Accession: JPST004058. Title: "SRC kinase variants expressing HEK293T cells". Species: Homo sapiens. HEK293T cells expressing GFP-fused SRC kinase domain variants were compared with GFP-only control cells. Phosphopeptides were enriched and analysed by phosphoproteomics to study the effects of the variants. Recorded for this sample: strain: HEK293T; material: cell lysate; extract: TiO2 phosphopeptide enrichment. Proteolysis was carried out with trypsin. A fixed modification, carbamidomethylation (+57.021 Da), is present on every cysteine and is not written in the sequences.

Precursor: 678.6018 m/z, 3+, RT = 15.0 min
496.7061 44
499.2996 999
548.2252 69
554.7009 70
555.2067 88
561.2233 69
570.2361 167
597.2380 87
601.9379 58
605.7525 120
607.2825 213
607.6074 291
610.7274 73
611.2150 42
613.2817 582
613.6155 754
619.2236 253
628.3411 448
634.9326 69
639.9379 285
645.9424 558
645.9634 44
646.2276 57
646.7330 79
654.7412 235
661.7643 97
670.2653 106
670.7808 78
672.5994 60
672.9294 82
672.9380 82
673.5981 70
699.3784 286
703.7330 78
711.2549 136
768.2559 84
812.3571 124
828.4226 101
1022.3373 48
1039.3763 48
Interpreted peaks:
y4: 499.2996
y5: 628.3411
y6: 699.3784
y7: 828.4226
b8: 1039.3763
b11^2: 703.7330
b12^2: 768.2559
y11-H3PO4^2: 661.7643
b7-H3PO4: 812.3571
b8-NH3: 1022.3373
b9-H3PO4^2: 554.7009
b10-H3PO4^2: 619.2236
b11-H3PO4^2: 654.7412
p-H3PO4^3: 645.9424
p-H2O^3: 672.5994
p-NH3^3: 672.9294
b9-H3PO4^2 iso1: 555.2067
p-H2O^3 iso1: 672.9380
Best candidate: QAREES[+79.9663]EES[+79.9663]EAEPVQR
Probability correct: 0.90
Precursor error: +2.9 ppm; Backbone bonds with an ion: 5 of 15; From protein: HIRA-interacting protein 3 (HIRIP3, Q9BW71); Species: Homo sapiens; Order not shown by the fragments: Q1-E8, P13-R16